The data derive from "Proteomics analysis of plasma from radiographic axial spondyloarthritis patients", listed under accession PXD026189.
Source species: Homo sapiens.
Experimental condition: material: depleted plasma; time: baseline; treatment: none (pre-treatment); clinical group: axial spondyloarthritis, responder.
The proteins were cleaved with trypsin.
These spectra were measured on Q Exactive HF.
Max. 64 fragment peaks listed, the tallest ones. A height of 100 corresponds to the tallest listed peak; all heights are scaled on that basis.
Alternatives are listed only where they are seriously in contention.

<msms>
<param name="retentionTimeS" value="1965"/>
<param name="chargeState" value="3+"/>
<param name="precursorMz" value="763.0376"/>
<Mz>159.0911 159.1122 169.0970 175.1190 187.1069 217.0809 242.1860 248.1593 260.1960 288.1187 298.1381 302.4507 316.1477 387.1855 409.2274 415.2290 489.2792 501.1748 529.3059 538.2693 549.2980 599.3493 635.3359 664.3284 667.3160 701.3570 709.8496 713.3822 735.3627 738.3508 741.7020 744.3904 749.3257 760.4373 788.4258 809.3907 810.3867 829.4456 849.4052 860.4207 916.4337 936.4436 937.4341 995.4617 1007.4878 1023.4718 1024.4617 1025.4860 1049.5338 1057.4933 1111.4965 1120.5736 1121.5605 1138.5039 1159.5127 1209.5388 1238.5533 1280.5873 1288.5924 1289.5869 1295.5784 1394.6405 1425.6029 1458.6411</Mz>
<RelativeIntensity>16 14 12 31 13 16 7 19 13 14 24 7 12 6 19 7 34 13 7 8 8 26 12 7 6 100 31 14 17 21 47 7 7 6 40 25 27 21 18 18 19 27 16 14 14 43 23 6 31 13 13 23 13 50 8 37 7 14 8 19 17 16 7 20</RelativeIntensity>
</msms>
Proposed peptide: IRITDNM[+15.9949]FC[+57.0215]AGYKPDEGKR
Probability correct: 99%
Competing matches: none
Chemical formula: C97H155N29O31S2; Calculated monoisotopic mass: 2286.0885 Da; Error: +1.1 ppm; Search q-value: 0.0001; Residues whose order the peaks leave open: I1-D5, P14-D15, E16-K18
Matched peaks: 175.12 [y1], 489.28 [y4], 701.36 [y6], 829.45 [y7], 415.23 [y7^2+], 1049.53 [y9], 1120.57 [y10], 1280.59 [y11], 599.35 [b5], 713.38 [b6], 860.42 [b7], 1007.49 [b8], 1238.55 [b10], 1295.58 [b11], 1458.64 [b12], 1394.64 [b12-CH4SO], 741.70 [parent-CH4SO^3+]